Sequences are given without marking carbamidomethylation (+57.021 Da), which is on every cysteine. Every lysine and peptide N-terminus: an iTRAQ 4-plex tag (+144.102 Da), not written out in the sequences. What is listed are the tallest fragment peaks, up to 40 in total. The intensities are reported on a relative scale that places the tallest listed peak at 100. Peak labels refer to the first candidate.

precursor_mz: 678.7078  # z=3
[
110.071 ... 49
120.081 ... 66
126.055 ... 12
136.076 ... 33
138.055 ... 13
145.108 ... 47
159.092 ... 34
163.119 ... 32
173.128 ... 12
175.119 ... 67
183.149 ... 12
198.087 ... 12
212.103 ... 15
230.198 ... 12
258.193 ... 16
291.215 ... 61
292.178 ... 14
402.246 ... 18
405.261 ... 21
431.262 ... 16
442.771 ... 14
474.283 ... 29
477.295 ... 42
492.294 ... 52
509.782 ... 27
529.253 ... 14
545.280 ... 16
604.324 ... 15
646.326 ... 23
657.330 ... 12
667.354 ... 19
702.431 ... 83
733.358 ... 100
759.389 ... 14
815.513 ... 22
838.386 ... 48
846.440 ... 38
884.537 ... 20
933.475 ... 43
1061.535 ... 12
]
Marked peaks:
| m/z | ion |
|---|---|
| 175.119 | y1 |
| 545.280 | y5 |
| 646.326 | y6 |
| 733.358 | y7 |
| 846.440 | y8 |
| 933.475 | y9 |
| 1061.535 | y10 |
| 292.178 | b1 |
| 405.261 | b2 |
| 492.294 | b3 |
| 702.431 | b5 |
| 815.513 | b6 |
| 474.283 | b3-18 |
| 884.537 | b7-18 |
| 120.081 | imm. F |
| 145.108 | tag ion |
Proposed sequence: FISPLLSAQSISTGNQAR
Probability: 0.99
Elemental formula: C86[13C]3H148N25[15N]O28; Precursor mass error: -0.6 ppm; Share of listed intensity explained: 54%; Cleavages seen: 12 of 17; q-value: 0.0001; Species: Mus musculus; Precursor neutral mass: 2033.102 Da; Order not fixed by the main ion series: P4-L5, S7-A8, G14-A17

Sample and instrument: Organism of origin: Mus musculus. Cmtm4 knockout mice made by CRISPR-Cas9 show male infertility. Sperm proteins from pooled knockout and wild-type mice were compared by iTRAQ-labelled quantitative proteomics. Conditions of this sample: material: sperm; itraq mix: Cmtm4 knockout and wild type. Proteins were subjected to digestion with trypsin. Acquisition instrument: Q Exactive.